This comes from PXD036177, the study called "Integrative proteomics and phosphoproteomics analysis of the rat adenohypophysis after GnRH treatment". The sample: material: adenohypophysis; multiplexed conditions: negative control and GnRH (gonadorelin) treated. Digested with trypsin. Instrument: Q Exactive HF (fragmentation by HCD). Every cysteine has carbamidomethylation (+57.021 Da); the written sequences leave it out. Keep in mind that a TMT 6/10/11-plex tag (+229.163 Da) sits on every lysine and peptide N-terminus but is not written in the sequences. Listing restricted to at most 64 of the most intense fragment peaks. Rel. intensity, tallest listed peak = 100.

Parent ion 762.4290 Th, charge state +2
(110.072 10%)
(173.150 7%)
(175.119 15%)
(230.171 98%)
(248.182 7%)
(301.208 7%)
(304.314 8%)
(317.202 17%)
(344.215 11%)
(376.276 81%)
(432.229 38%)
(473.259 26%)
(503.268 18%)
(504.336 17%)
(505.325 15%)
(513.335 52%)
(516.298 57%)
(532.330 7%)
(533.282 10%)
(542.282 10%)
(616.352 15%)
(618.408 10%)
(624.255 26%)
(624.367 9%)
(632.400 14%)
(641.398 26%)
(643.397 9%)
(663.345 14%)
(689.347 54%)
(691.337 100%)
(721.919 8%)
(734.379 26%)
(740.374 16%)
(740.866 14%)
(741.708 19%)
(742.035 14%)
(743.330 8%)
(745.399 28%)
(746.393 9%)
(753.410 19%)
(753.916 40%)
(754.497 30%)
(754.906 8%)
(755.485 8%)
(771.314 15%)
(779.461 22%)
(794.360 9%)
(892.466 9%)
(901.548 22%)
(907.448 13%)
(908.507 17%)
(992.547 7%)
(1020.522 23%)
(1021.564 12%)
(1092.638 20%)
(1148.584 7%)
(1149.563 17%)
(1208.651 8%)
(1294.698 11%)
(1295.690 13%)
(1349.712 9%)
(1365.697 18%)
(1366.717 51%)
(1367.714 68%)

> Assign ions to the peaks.
376.28: y1 +K | 504.34: y2 +Q | 632.40: y3 +Q | 779.46: y4 +F | 908.51: y5 +E | 1092.64: y7 +AL | 317.20: b1 +S | 432.23: b2 +D | 503.27: b3 +A | 616.35: b4 +L | 745.40: b5 +E | 892.47: b6 +F | 1020.52: b7 +Q | 1148.58: b8 +Q | 753.92: parent-NH3(2+) | 230.17: whole tag

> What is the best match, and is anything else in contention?
SDALEFQQK (0.99)

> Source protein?
FYVE and coiled-coil domain-containing protein 1 (Fyco1, D3Z9D2), residues 1128 to 1136.

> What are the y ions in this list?
y1, y2, y3, y4, y5 and y7.

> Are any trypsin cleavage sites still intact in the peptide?
Zero.